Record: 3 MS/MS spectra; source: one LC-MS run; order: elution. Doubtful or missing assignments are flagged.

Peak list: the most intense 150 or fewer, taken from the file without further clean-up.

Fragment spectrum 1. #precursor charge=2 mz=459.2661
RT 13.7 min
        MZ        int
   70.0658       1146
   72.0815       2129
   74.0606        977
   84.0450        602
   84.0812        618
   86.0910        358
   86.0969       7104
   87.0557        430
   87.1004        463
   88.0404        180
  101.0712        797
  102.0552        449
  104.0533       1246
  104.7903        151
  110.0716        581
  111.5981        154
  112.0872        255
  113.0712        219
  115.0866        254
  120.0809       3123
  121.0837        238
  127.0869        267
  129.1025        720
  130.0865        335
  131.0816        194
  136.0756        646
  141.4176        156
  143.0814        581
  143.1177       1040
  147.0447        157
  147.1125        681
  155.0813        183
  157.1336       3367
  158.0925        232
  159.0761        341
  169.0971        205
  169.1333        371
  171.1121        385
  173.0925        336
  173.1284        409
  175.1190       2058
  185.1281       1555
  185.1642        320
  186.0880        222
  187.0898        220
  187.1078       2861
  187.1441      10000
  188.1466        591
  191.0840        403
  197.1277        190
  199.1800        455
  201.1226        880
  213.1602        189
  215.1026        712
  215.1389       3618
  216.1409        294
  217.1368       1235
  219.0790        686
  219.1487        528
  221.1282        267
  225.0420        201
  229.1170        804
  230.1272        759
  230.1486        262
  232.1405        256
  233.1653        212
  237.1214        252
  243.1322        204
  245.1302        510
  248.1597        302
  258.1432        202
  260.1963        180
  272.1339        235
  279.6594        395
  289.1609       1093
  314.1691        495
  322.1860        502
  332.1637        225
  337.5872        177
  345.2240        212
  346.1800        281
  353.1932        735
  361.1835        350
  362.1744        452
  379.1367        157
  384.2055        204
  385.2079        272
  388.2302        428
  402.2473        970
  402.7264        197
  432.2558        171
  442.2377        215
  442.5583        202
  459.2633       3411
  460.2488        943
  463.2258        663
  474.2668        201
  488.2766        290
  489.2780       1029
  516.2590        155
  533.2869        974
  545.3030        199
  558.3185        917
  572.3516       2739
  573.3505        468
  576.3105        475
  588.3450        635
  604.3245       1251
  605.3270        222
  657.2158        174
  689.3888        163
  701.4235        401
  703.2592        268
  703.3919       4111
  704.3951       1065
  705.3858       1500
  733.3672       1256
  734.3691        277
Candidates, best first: unidentified

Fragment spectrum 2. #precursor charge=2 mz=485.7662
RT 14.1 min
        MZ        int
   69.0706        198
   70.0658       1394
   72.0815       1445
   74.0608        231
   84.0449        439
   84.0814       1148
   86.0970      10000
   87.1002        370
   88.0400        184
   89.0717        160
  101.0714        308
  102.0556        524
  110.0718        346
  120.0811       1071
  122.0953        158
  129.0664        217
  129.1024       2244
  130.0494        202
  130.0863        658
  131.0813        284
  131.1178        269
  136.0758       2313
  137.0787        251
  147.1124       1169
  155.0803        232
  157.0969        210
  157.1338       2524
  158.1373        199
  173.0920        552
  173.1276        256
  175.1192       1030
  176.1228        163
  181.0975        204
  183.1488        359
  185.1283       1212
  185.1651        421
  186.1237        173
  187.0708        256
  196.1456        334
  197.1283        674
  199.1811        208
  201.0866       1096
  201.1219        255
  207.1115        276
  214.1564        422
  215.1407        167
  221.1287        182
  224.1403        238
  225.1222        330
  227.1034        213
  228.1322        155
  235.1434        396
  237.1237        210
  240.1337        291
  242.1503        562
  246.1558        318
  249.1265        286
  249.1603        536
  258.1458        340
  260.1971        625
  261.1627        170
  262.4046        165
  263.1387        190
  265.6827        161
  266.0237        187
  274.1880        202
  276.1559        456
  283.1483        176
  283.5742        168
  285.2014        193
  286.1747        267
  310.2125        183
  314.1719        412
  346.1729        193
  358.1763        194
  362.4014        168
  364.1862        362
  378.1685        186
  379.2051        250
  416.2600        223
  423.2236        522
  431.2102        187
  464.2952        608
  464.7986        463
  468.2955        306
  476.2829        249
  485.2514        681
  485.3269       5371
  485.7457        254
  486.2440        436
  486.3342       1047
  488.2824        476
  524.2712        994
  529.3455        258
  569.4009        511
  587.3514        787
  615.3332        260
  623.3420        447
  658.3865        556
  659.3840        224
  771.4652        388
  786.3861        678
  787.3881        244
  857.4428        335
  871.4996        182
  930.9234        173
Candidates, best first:
- LAYVTFEK, probability 0.95
Modified residues: none
Elemental formula: C47H71N9O13
Precursor error: +0.7 ppm
Backbone bonds with an ion: 7 of 7
Ion assignments: [(72.0815, "V immonium"), (74.0608, "T immonium"), (84.0449, "E-18 immonium"), (84.0814, "K-17 immonium"), (86.0970, "L/I immonium"), (87.1002, "L/I immonium iso1"), (102.0556, "E immonium"), (120.0811, "F immonium"), (129.1024, "y1-18"), (130.0863, "y1-17"), (136.0758, "Y immonium"), (137.0787, "Y immonium iso1"), (147.1124, "y1"), (157.1338, "a2"), (158.1373, "a2 iso1"), (173.1276, "internal VT-28"), (185.1283, "b2"), (201.1219, "internal VT"), (235.1434, "internal YV-28"), (258.1458, "y2-18"), (263.1387, "internal YV"), (276.1559, "y2"), (364.1862, "internal YVT"), (378.1685, "internal TFE"), (423.2236, "y3"), (524.2712, "y4"), (623.3420, "y5"), (857.4428, "y7")]

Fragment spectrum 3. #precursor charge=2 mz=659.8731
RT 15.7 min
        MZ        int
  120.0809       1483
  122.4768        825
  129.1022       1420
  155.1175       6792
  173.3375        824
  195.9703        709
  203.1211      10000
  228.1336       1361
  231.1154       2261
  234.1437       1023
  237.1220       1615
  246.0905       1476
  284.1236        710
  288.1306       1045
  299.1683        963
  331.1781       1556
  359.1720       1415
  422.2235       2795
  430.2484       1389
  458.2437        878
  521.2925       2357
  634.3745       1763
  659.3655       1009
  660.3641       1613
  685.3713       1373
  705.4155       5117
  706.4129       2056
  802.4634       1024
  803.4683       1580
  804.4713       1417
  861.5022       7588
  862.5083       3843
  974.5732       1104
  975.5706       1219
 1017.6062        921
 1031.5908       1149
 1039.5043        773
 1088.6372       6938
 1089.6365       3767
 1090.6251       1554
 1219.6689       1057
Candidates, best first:
- VMGGLGVAIVSTSK, probability 0.99
Modified residues: none
Elemental formula: C57H103N15O18S
Precursor error: -0.7 ppm
Backbone bonds with an ion: 10 of 13
Ion assignments: [(129.1022, "y1-18"), (203.1211, "a2"), (228.1336, "internal GGL"), (231.1154, "b2"), (234.1437, "y2"), (246.0905, "internal MGG"), (359.1720, "internal MGGL"), (422.2235, "y4"), (430.2484, "a5"), (458.2437, "b5"), (521.2925, "y5"), (634.3745, "y6"), (685.3713, "b8"), (705.4155, "y7"), (706.4129, "y7 iso1"), (861.5022, "y9"), (862.5083, "y9 iso1"), (974.5732, "y10"), (975.5706, "y10 iso1"), (1031.5908, "y11"), (1088.6372, "y12"), (1089.6365, "y12 iso1"), (1219.6689, "y13")]

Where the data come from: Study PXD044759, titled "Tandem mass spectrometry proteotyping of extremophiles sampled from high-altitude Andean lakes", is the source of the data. Recorded for this sample: organism: unclassified Chromatiaceae bacterium; strain: isolate SS13; material: cells. Proteins were cut into peptides with trypsin. Note that the instrument was Q Exactive HF.